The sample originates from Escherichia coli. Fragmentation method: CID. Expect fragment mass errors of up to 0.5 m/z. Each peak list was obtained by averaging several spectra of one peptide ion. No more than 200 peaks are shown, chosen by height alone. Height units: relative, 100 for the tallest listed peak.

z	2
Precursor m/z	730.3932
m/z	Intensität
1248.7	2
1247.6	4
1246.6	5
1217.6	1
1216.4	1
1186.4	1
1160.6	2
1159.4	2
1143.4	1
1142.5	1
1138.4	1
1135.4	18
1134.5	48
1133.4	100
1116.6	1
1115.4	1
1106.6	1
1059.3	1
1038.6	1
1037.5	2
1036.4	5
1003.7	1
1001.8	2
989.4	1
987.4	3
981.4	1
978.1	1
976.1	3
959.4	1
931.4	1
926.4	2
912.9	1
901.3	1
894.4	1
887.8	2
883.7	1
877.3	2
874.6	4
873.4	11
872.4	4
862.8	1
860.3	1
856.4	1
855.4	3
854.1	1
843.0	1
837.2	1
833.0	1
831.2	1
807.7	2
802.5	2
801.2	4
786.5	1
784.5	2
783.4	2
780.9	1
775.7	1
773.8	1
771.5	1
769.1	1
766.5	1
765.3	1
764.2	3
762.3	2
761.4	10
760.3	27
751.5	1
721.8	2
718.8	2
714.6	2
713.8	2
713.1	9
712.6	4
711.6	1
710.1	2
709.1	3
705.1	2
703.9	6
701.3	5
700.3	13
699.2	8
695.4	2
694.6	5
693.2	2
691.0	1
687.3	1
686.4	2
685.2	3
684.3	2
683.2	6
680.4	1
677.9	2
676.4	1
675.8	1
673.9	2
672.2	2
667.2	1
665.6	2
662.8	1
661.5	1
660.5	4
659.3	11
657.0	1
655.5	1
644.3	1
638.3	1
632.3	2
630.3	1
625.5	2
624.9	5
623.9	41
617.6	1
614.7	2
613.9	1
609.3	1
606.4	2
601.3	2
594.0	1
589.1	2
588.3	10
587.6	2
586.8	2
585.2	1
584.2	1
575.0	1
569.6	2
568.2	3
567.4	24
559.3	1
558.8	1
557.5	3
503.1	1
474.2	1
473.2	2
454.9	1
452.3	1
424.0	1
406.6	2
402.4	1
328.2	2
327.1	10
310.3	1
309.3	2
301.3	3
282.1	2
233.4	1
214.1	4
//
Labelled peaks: y6 = 588.3 | y7 = 659.3 | y8 = 760.3 | y9 = 873.4 | y10 = 1036.4 | y11 = 1133.4 | y11²⁺ = 567.4 | y12 = 1246.6 | y12²⁺ = 623.9 | b2 = 214.1 | b3 = 327.1 | b6 = 700.3 | b8 = 872.4 | b9 = 987.4 | b6-NH3 = 683.2 | b6-NH3+i = 684.3 | b6+i = 701.3 | y8+i = 761.4 | y9+i = 874.6 | y10+i = 1037.5 | y11+i = 1134.5 | y12+i = 1247.6
First choice: VNLPYITADATGPK 99%
Mods: none
Elemental formula: C66H106N16O21
Monoisotopic mass: 1458.7718 Da
Protein's organism: Escherichia coli
Order not fixed by the main ion series: V1-N2, A10-K14